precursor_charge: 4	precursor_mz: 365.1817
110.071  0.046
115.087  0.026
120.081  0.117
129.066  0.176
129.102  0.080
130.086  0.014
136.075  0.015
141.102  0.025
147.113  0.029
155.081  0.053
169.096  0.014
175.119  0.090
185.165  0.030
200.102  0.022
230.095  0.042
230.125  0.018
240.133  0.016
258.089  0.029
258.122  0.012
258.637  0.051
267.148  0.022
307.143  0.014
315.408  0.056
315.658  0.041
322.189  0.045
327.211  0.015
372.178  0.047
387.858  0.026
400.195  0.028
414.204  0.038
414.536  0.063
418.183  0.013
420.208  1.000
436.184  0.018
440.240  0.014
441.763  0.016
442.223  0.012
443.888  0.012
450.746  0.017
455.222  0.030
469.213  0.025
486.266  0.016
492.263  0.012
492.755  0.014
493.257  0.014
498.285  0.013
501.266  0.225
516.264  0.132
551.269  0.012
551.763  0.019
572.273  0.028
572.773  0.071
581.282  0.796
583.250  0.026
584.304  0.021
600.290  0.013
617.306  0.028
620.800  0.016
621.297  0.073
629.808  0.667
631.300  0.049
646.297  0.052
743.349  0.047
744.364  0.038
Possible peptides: {"AGAPC[+57.0215]TRLDGHFR": "99%"}
Modifications: carbamidomethylation on C5
Precursor error: -1.1 ppm
Backbone bonds with an ion: 10 of 12
Precursor neutral mass: 1456.698 Da
Order not fixed by the main ion series: A1-G2, R7-L8
Fragment matches:
110.071  0.046 <imm. H>
115.087  0.026 <?>
120.081  0.117 <imm. F>
129.066  0.176 <b2>
129.102  0.080 <?>
130.086  0.014 <?>
136.075  0.015 <?>
141.102  0.025 <int. AP-28>
147.113  0.029 <?>
155.081  0.053 <?>
169.096  0.014 <int. AP>
175.119  0.090 <y1>
185.165  0.030 <?>
200.102  0.022 <b3>
230.095  0.042 <int. PC[+57.0215]-28>
230.125  0.018 <y3(2+)>
240.133  0.016 <?>
258.089  0.029 <int. PC[+57.0215]>
258.122  0.012 <?>
258.637  0.051 <y4(2+)>
267.148  0.022 <?>
307.143  0.014 <y5-18(2+)>
315.408  0.056 <y10(4+)>
315.658  0.041 <y10(4+) 13C>
322.189  0.045 <y2>
327.211  0.015 <?>
372.178  0.047 <?>
387.858  0.026 <y9(3+)>
400.195  0.028 <?>
414.204  0.038 <?>
414.536  0.063 <?>
418.183  0.013 <int. C[+57.0215]TR>
420.208  1.000 <y10(3+)>
436.184  0.018 <?>
440.240  0.014 <?>
441.763  0.016 <?>
442.223  0.012 <y3-17>
443.888  0.012 <y11(3+)>
450.746  0.017 <y7(2+)>
455.222  0.030 <?>
469.213  0.025 <?>
486.266  0.016 <int. TRLD>
492.263  0.012 <y8-18(2+)>
492.755  0.014 <y8-17(2+)>
493.257  0.014 <y8-17(2+) 13C>
498.285  0.013 <?>
501.266  0.225 <y8(2+)>
516.264  0.132 <y4>
551.269  0.012 <?>
551.763  0.019 <?>
572.273  0.028 <y9-18(2+)>
572.773  0.071 <y9-17(2+)>
581.282  0.796 <y9(2+)>
583.250  0.026 <?>
584.304  0.021 <?>
600.290  0.013 <?>
617.306  0.028 <?>
620.800  0.016 <y10-18(2+)>
621.297  0.073 <y10-17(2+)>
629.808  0.667 <y10(2+)>
631.300  0.049 <y5>
646.297  0.052 <?>
743.349  0.047 <int. PC[+57.0215]TRLD>
744.364  0.038 <?>

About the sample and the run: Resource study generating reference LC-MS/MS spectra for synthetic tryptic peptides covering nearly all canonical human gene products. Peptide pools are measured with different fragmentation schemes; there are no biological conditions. Recorded for this sample: run type: standard. MS2 fragmentation method: HCD. Sample: chemically synthesised peptides.